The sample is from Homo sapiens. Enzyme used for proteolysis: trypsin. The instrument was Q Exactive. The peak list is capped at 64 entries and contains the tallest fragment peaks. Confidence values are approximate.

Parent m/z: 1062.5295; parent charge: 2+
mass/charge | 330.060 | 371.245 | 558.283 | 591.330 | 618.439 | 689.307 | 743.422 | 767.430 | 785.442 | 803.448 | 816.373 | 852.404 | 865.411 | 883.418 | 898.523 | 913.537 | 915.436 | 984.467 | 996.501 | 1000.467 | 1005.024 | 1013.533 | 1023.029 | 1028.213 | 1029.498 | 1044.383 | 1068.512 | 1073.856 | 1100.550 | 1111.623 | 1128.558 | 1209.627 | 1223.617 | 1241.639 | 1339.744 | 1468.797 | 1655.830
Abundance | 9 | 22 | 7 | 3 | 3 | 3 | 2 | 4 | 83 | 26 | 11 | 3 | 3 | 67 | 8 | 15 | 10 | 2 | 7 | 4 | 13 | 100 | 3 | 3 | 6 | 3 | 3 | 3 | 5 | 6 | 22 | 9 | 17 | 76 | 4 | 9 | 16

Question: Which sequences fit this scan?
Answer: {"KSNLDEEVNVIPPHT(ph)PVR": "high, 99%"}

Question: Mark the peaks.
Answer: y3 371.245, b5 558.283, y5-H3PO4 591.330, y5 689.307, y7-H3PO4 785.442, b7 816.373, y7-H2O 865.411, y7 883.418, y8-H3PO4 898.523, b8 915.436, y8 996.501, parent-H3PO4^2+ 1013.533, b9 1029.498, y10-H3PO4 1111.623, b10 1128.558, y10 1209.627, b11-H2O 1223.617, b11 1241.639, y12-H3PO4 1339.744, y13-H3PO4 1468.797, b15-H3PO4 1655.830

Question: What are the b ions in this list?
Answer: b5, b7, b8, b9, b10 and b11.

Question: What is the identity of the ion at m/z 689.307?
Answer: m/z 689.307 corresponds to y5, i.e. the last 5 residues (HTPVR), charge 1+.

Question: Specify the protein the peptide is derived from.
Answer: Retinoblastoma-associated protein (RB1, P06400), residues 359 to 376.

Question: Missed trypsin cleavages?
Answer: 1 altogether: after K1.